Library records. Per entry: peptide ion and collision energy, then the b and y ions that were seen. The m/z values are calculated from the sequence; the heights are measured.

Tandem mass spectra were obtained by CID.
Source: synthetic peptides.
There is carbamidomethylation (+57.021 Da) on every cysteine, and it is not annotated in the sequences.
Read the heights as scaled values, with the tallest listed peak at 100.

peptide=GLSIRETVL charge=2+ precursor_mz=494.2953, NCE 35
171.113 = 3 b2
231.170 = 9 y2
258.145 = 2 b3
332.218 = 1 y3
371.229 = 2 b4
379.214 = 4 b7(2+)
409.243 = 12 y7(2+)
428.748 = 100 b8(2+)
461.261 = 4 y4
465.785 = 6 y8(2+)
527.330 = 6 b5
617.362 = 9 y5
656.373 = 5 b6
730.446 = 4 y6
757.420 = 25 b7
817.478 = 23 y7
856.489 = 60 b8

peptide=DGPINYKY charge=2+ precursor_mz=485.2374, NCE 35
173.056 = 1 b2
182.081 = 33 y1
270.108 = 6 b3
310.176 = 16 y2
383.193 = 10 b4
394.701 = 5 b7(2+)
399.213 = 100 y6(2+)
427.724 = 15 y7(2+)
473.239 = 24 y3
497.235 = 6 b5
587.282 = 56 y4
660.299 = 15 b6
700.366 = 7 y5
788.394 = 35 b7
797.419 = 7 y6

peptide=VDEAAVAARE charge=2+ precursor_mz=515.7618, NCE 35
148.060 = 2 y1
215.103 = 13 b2
304.162 = 20 y2
344.145 = 9 b3
375.199 = 42 y3
408.714 = 4 y8(2+)
415.182 = 19 b4
442.235 = 62 b9(2+)
446.236 = 100 y4
466.228 = 2 y9(2+)
486.219 = 45 b5
545.304 = 69 y5
585.288 = 47 b6
616.341 = 45 y6
656.325 = 29 b7
687.378 = 19 y7
727.362 = 13 b8
816.421 = 20 y8
883.463 = 32 b9
931.448 = 4 y9

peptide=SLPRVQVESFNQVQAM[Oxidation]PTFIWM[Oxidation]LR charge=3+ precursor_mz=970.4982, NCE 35
435.238 = 3 y3
454.277 = 1 b4
540.289 = 9 y8(2+)
553.346 = 2 b5
613.807 = 6 y9(2+)
621.318 = 21 y4
629.333 = 3 b11(2+)
649.325 = 2 y10(2+)
681.404 = 6 b6
693.362 = 13 b12(2+)
713.354 = 5 y11(2+)
734.402 = 20 y5
742.896 = 18 b13(2+)
762.889 = 6 y12(2+)
780.473 = 11 b7
806.926 = 5 b14(2+)
826.918 = 3 y13(2+)
842.444 = 22 b15(2+)
881.470 = 10 y6
883.939 = 8 y14(2+)
909.515 = 13 b8
915.962 = 70 b16(2+)
957.474 = 4 y15(2+)
982.518 = 2 y7
996.547 = 3 b9
1000.990 = 1 y16(2+)
1065.511 = 5 y17(2+)
1079.571 = 100 y8
1088.546 = 9 b19(2+)
1115.045 = 4 y18(2+)
1143.616 = 5 b10
1145.089 = 13 b20(2+)
1179.074 = 2 y19(2+)
1226.606 = 20 y9
1228.609 = 9 y20(2+)
1238.128 = 4 b21(2+)
1257.659 = 5 b11
1297.643 = 25 y10
1311.646 = 5 b22(2+)
1355.186 = 1 y22(2+)
1368.188 = 3 b23(2+)
1385.717 = 5 b12
1425.702 = 20 y11
1484.786 = 10 b13
1524.770 = 4 y12
1612.844 = 4 b14
1683.881 = 1 b15
1830.917 = 2 b16

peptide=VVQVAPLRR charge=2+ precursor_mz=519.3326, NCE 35
175.119 = 52 y1
199.144 = 28 b2
271.182 = 13 y4(2+)
306.701 = 16 y5(2+)
327.203 = 94 b3
331.220 = 4 y2
356.235 = 15 y6(2+)
420.264 = 100 y7(2+)
426.271 = 32 b4
432.277 = 3 b8(2+)
444.304 = 6 y3
469.798 = 62 y8(2+)
497.308 = 37 b5
541.357 = 82 y4
594.361 = 9 b6
612.394 = 63 y5
707.445 = 3 b7
711.462 = 37 y6
839.521 = 16 y7
863.546 = 85 b8

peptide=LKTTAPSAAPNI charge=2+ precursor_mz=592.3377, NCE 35
242.186 = 4 b2
246.145 = 3 y2
343.234 = 53 b3
414.235 = 17 y4
444.282 = 5 b4
469.769 = 4 b10(2+)
485.272 = 3 y5
515.319 = 62 b5
526.790 = 40 b11(2+)
535.796 = 17 y11(2+)
572.304 = 8 y6
612.372 = 3 b6
669.357 = 100 y7
699.404 = 8 b7
740.394 = 12 y8
770.441 = 27 b8
841.441 = 76 y9
938.531 = 2 b10
942.489 = 13 y10
1052.573 = 2 b11

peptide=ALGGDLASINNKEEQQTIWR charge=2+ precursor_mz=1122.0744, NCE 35
361.198 = 7 y2
414.198 = 4 b5
474.282 = 5 y3
527.282 = 4 b6
575.330 = 10 y4
598.320 = 7 b7
642.333 = 1 b13(2+)
666.339 = 3 y10(2+)
685.352 = 6 b8
703.389 = 16 y5
723.360 = 4 y11(2+)
770.884 = 2 b15(2+)
779.902 = 2 y12(2+)
798.436 = 4 b9
823.418 = 12 y13(2+)
831.447 = 32 y6
834.913 = 1 b16(2+)
858.937 = 7 y14(2+)
885.437 = 2 b17(2+)
912.479 = 6 b10
915.479 = 56 y15(2+)
941.979 = 2 b18(2+)
960.490 = 30 y7
972.992 = 7 y16(2+)
1001.503 = 8 y17(2+)
1026.521 = 5 b11
1030.014 = 35 y18(2+)
1035.019 = 4 b19(2+)
1086.556 = 10 y19(2+)
1089.532 = 100 y8
1154.616 = 3 b12
1217.627 = 17 y9
1283.659 = 7 b13
1331.670 = 20 y10
1412.702 = 13 b14
1445.713 = 54 y11
1540.760 = 5 b15
1558.797 = 17 y12
1645.829 = 30 y13
1668.819 = 4 b16
1716.866 = 10 y14
1769.866 = 2 b17
1829.950 = 1 y15
1882.950 = 5 b18

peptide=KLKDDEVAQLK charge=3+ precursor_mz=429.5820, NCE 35
130.602 = 5 y2(2+)
147.113 = 6 y1
185.644 = 6 b3(2+)
230.150 = 3 y4(2+)
242.186 = 9 b2
243.158 = 10 b4(2+)
260.197 = 12 y2
279.684 = 9 y5(2+)
300.671 = 28 b5(2+)
344.205 = 8 y6(2+)
365.193 = 9 b6(2+)
370.281 = 11 b3
388.255 = 18 y3
401.719 = 26 y7(2+)
414.727 = 35 b7(2+)
450.245 = 10 b8(2+)
459.293 = 100 y4
485.308 = 19 b4
514.275 = 11 b9(2+)
523.280 = 18 y9(2+)
558.361 = 65 y5
570.817 = 17 b10(2+)
579.822 = 39 y10(2+)
600.335 = 5 b5
687.404 = 28 y6
729.378 = 5 b6
802.430 = 12 y7
899.483 = 1 b8
917.457 = 5 y8